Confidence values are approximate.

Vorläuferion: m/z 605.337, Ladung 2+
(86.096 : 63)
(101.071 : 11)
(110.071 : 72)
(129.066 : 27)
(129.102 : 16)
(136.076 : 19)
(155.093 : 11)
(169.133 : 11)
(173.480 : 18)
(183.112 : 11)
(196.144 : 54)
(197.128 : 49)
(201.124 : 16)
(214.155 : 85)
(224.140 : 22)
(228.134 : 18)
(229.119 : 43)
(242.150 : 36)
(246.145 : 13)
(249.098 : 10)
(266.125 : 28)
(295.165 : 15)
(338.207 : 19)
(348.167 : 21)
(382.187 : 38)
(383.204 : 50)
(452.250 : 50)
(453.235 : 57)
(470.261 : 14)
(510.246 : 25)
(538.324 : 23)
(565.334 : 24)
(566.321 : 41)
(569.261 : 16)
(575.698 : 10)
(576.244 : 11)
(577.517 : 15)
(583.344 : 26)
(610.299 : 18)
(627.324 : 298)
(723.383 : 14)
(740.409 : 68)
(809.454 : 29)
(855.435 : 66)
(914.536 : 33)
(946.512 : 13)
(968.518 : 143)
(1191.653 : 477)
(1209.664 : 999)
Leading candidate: QILDIPFHQV
Confidence in the match: 0.99
PTMs: none | Chemical formula: C57H88N14O15 | Calculated monoisotopic mass: 1208.6554 Da | Bond coverage: 6 of 9 | Protein match: Mitochondrial tRNA-specific 2-thiouridylase 1 (TRMU, O75648) | Precursor neutral mass: 1208.659 Da | Order not shown by the fragments: Q1-I2, P6-F7, Q9-V10
Labelled peaks: {"y2": 246.145, "y3": 383.204, "y5": 627.324, "y6": 740.409, "y7": 855.435, "y8": 968.518, "b2": 242.150, "b4": 470.261, "b5": 583.344, "y2-H2O": 228.134, "y2-NH3": 229.119, "y5-NH3": 610.299, "y6-NH3": 723.383, "b2-H2O": 224.140, "b3-NH3": 338.207, "b4-H2O": 452.250, "b4-NH3": 453.235, "b5-H2O": 565.334, "b5-NH3": 566.321, "b7-H2O": 809.454, "b8-H2O": 946.512, "a1": 101.071, "a2": 214.155, "prec": 1209.664, "int. PFH": 382.187, "int. PFHQ": 510.246, "imm L/I": 86.096, "imm H": 110.071}

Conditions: The biological source of the sample is Homo sapiens. Sample conditions: run type: fraction series; strain: SK-N-MC expressing HLA-A*02:01; material: cells; health: Ewing sarcoma; treatment: untreated; extract: HLA class I peptides (bb7.2 immunoprecipitation); fraction: 9. The peptides were not produced by a protease digestion step. What were the spectra measured on? Orbitrap Fusion.